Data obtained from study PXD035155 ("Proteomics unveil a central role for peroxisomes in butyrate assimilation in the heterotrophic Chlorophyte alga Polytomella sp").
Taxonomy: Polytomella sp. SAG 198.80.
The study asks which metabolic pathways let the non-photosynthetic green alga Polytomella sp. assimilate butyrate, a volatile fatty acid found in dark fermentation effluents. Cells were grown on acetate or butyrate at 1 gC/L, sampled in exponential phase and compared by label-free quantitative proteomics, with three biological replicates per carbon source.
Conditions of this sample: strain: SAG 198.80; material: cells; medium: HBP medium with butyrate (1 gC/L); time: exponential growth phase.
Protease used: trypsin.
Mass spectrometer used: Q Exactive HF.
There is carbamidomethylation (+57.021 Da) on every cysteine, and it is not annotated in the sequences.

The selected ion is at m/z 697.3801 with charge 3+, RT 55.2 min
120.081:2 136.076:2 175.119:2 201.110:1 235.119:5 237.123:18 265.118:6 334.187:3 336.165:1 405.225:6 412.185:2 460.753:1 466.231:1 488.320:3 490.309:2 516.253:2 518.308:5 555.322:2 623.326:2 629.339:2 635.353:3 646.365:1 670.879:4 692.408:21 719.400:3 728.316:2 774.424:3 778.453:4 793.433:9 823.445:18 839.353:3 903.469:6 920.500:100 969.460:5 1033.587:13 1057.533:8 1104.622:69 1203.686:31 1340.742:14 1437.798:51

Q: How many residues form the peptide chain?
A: Residue count: 18.

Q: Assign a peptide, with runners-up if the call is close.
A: TYFLQPHVAIPMGFSILR, high

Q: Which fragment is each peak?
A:
m/z 120.081: F immonium
m/z 136.076: Y immonium
m/z 175.119: y1
m/z 235.119: internal PH
m/z 237.123: a2
m/z 265.118: b2
m/z 334.187: internal PHV
m/z 405.225: internal PHVA
m/z 412.185: b3
m/z 460.753: y8^2
m/z 488.320: y4
m/z 518.308: internal PHVAI
m/z 670.879: y12^2
m/z 692.408: y6
m/z 719.400: y13^2
m/z 774.424: y14-H2O^2
m/z 823.445: y7
m/z 903.469: y8-NH3
m/z 920.500: y8
m/z 1033.587: y9
m/z 1057.533: b9
m/z 1104.622: y10
m/z 1203.686: y11
m/z 1340.742: y12
m/z 1437.798: y13

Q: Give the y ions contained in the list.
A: y1, y4, y6, y7, y8, y9, y10, y11, y12 and y13.